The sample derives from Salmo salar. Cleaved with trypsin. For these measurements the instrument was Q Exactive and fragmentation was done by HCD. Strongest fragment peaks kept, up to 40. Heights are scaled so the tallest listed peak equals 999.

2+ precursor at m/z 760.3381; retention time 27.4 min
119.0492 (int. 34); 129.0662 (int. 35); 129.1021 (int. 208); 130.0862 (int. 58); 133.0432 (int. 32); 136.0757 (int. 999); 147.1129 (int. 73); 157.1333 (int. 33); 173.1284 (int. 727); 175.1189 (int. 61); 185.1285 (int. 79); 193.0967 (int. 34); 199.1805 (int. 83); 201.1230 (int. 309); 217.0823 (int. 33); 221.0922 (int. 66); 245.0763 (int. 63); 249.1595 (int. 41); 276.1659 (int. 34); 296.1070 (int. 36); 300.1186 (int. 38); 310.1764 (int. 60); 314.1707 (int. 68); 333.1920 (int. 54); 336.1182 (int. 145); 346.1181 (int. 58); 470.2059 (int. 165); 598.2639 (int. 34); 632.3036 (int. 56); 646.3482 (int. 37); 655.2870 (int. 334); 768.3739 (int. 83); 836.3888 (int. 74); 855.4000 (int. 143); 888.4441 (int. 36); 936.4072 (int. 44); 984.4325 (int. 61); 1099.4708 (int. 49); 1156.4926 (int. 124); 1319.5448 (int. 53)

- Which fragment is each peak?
  y1 +K: 147.11
y2 +Y: 310.18
y3 +C(+57.02): 470.21
y4 +Q: 598.26
y5 +G: 655.29
y6 +I: 768.37
y7 +S: 855.40
y8 +E: 984.43
y9 +D: 1099.47
y10 +G: 1156.49
y11 +Y: 1319.54
b2 +SL: 201.12
y1-H2O: 129.10
y1-NH3: 130.09
a2: 173.13
YG-CO internal: 193.10
ES internal: 217.08
YG internal: 221.09
DE internal: 245.08
YGD internal: 336.12
GQC(+57.02) internal: 346.12
imm. C(cam): 133.04
imm. Y: 136.08

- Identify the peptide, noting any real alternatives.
  * SLYGDESIGQC(+57.02)YK, confident

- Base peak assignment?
  Ion imm. Y is the peak at m/z 136.0757: the immonium ion of tyrosine.

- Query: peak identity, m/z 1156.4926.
  m/z 1156.4926 is labelled y10, which refers to the last 10 residues (GDESIGQCYK), charge 1+.

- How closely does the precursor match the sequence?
  A theoretical m/z of 760.3403 puts the error at -2.9 ppm.

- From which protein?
  Scavenger receptor cysteine-rich type 1 protein M130 isoform X1 (LOC106570622, A0A1S3M5V7), residues 296 to 308; it is shared, with other genes numbering 1.